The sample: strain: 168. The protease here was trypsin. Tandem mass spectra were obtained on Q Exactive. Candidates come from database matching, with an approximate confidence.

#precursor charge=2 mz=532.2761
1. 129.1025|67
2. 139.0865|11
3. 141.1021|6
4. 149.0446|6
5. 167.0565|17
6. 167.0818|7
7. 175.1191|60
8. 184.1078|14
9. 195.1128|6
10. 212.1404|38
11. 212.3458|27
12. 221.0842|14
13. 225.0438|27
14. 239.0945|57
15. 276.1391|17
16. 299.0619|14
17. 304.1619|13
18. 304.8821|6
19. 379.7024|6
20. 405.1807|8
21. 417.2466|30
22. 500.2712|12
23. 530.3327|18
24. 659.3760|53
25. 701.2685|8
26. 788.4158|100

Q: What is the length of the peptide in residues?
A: The peptide is 8 residues long.

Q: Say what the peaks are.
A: 175.1191 y1 +R | 304.1619 y2 +E | 417.2466 y3 +I | 530.3327 y4 +I | 659.3760 y5 +E | 788.4158 y6 +E | 276.1391 b2 +M[+15.9949]K | 405.1807 b3 +E | 212.1404 b2-CH4SO | 500.2712 internal KEEI

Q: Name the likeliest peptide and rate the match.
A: M[+15.9949]KEEIIER (prob. 0.99)

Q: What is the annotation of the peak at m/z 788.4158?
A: m/z 788.4158 is labelled y6, which refers to the last 6 residues (EEIIER), charge 1+.

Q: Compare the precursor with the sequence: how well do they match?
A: By calculation the m/z is 532.2762, which means an error of -0.3 ppm.